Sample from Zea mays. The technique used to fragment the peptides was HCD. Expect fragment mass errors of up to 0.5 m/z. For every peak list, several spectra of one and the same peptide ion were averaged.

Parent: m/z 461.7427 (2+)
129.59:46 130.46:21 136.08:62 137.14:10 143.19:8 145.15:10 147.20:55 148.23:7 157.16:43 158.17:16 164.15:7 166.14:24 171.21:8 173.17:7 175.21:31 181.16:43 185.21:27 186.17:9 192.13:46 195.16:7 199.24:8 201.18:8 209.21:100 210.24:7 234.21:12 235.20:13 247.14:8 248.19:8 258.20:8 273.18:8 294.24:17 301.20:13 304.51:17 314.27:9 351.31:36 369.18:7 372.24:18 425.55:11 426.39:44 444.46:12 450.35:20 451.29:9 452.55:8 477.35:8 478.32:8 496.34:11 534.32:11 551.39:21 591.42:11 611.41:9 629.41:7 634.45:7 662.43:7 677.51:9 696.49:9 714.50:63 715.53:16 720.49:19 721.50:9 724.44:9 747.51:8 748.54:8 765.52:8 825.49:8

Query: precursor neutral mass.
Applying (m/z − 1.00728) × 2 yields 921.471 Da.

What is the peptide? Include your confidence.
{"AHYTVGFK": 0.99}

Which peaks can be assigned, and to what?
209.21 (b2), 714.50 (y6), 136.08 (immonium Y), 147.20 (y1), 426.39 (y7(2+)), 181.16 (a2), 351.31 (y3), 551.39 (y5), 450.35 (y4), 372.24 (b3), 294.24 (y2), 715.53 (y6+i), 534.32 (y5-17), 696.49 (y6-18), 611.41 (b6-18), 629.41 (b6)

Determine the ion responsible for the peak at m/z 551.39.
The peak at m/z 551.39 is assigned to y5, which represents the last 5 residues (TVGFK), charge 1+.

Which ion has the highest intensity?
m/z 209.21 is due to b2, that is, the first 2 residues (AH), charge 1+.

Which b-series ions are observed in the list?
b2, b3 and b6.